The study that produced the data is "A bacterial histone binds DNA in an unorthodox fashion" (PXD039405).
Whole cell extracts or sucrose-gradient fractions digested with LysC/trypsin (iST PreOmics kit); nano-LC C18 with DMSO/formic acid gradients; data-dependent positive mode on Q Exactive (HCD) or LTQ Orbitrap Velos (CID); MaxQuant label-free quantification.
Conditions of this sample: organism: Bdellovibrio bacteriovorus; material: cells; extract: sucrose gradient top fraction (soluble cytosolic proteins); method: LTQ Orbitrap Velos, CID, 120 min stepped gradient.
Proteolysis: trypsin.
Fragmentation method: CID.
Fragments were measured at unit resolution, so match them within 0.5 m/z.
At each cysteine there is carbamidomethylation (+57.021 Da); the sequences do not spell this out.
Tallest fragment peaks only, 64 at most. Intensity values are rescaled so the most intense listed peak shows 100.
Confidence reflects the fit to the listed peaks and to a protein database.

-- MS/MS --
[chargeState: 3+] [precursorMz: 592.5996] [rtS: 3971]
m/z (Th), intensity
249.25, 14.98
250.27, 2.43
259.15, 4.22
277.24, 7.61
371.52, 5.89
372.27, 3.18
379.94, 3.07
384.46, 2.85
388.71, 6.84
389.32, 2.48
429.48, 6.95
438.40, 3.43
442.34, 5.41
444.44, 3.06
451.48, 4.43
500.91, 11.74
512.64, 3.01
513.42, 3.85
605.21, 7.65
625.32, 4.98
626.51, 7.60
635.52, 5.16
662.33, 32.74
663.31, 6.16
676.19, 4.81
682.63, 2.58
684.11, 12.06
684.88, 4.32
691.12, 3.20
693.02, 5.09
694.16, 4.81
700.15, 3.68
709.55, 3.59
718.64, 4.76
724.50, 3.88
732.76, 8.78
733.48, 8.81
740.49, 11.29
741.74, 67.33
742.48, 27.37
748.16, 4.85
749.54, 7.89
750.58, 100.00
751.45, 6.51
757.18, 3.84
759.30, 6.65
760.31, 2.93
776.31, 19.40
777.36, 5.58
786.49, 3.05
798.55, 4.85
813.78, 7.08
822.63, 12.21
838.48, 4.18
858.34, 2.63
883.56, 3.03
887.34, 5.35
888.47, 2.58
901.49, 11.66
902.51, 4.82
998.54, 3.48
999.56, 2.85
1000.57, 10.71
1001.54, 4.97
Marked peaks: a2 at 249.25; b2-H2O at 259.15; b2 at 277.24; y8²⁺ at 438.40; b9²⁺ or y14³⁺ at 500.91; y5 at 605.21; y6 at 662.33; y6+i at 663.31; y14²⁺ at 750.58; y7-NH3 at 759.30; y7-NH3+i at 760.31; y7 at 776.31; y7+i at 777.36; b7 at 786.49; b15²⁺ at 822.63; b8 at 901.49; b8+i at 902.51; b9 at 1000.57; b9+i at 1001.54
Proposed peptides: {"YITGHTLDVNGGM[Oxidation]HMN": "favoured", "YITGHTLDVNGGMHM[Oxidation]N": "outside chance"}
Positional isomers that this scan does not fully resolve.